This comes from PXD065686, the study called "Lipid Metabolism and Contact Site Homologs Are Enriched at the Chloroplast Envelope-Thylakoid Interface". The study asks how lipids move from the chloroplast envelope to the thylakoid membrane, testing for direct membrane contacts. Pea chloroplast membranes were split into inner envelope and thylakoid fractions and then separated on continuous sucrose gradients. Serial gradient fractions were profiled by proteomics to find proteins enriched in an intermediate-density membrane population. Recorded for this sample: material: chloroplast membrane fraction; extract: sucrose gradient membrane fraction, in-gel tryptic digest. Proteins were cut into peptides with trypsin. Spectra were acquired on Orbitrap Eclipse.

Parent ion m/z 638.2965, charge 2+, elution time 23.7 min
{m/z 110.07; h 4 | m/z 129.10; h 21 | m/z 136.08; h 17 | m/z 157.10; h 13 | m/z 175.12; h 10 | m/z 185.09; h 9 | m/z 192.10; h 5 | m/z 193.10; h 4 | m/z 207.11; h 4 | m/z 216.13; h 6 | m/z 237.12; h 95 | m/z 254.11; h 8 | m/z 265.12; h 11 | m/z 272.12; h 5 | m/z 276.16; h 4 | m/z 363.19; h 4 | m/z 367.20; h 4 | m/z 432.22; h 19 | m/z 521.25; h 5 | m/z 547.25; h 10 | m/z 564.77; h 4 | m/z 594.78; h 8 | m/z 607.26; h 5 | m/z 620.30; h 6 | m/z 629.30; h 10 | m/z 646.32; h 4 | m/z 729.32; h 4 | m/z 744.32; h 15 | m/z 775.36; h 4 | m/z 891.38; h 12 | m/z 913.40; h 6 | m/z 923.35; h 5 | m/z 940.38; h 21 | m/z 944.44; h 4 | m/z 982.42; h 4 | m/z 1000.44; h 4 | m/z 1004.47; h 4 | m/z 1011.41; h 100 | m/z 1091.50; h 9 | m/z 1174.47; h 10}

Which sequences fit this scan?
SPSLFHDESKE (99%)

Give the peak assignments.
110.07 = Imm-H; 157.10 = a2; 185.09 = b2; 254.11 = b3-H2O; 272.12 = b3; 276.16 = y2; 363.19 = y3; 367.20 = b4-H2O; 564.77 = b10(2+); 594.78 = y10(2+); 607.26 = y5; 744.32 = y6; 891.38 = y7; 913.40 = b8; 982.42 = b9-H2O; 1000.44 = b9; 1004.47 = y8; 1091.50 = y9